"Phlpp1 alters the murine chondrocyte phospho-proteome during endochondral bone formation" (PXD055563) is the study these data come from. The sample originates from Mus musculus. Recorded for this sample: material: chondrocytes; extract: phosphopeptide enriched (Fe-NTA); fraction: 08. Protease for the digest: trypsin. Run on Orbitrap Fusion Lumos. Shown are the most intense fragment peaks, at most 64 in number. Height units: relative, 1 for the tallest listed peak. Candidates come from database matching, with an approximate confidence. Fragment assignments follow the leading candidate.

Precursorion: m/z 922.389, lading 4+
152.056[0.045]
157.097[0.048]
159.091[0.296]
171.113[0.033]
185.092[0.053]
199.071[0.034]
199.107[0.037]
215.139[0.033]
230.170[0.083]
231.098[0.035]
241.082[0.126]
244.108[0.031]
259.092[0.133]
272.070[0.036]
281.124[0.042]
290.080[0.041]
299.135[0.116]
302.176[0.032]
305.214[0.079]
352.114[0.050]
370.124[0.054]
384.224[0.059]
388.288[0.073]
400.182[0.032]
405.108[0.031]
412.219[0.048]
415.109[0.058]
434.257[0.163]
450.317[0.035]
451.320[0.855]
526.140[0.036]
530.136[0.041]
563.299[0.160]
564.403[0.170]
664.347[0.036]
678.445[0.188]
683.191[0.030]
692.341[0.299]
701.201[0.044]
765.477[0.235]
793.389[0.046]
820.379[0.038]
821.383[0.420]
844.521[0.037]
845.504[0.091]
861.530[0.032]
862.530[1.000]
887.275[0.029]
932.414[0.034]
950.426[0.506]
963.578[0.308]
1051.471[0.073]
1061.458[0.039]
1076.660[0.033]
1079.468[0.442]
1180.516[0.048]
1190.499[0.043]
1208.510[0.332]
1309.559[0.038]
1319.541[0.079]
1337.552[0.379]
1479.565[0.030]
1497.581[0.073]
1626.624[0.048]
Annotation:
m/z 451.320: y1
m/z 564.403: y2
m/z 678.445: y3
m/z 765.477: y4
m/z 862.530: y5
m/z 963.578: y6
m/z 1076.660: y7
m/z 434.257: b1
m/z 563.299: b2
m/z 692.341: b3
m/z 821.383: b4
m/z 950.426: b5
m/z 1079.468: b6
m/z 1208.510: b7
m/z 1337.552: b8
m/z 1497.581: b9
m/z 1626.624: b10
m/z 844.521: y5-H2O
m/z 845.504: y5-NH3
m/z 932.414: b5-H2O
m/z 1061.458: b6-H2O
m/z 1190.499: b7-H2O
m/z 1319.541: b8-H2O
m/z 1479.565: b9-H2O
m/z 664.347: a3
m/z 793.389: a4
m/z 1051.471: a6
m/z 1180.516: a7
m/z 1309.559: a8
m/z 157.097: internal PS-CO
m/z 171.113: internal TP-CO
m/z 185.092: internal PS
m/z 199.107: internal TP
m/z 215.139: internal IT
m/z 231.098: internal EE-CO
m/z 241.082: internal EE-H2O
m/z 244.108: internal GW
m/z 259.092: internal EE
m/z 272.070: internal EC[Carbamidomethyl]-H2O
m/z 281.124: internal PSN-H2O
m/z 290.080: internal EC[Carbamidomethyl]
m/z 299.135: internal PSN
m/z 400.182: internal TPSN
m/z 405.108: internal C[Carbamidomethyl]ED
m/z 412.219: internal PSNI
m/z 159.091: immonium W
m/z 305.214: whole tag
Top hit: [TMTpro]-EEEEEEEEC[Carbamidomethyl]EDS[Phospho]DDDGGGWITPSNIK[TMTpro]
Confidence: confident
Modifications: a TMTpro tag on the N-terminus, carbamidomethylation on C9, phosphorylation on S12 and a TMTpro tag on K26
Calculated mass: 3685.5272 Da
Intensity explained: 91%
Protein's organism: Mus musculus
Residues whose order the peaks leave open: D11-W19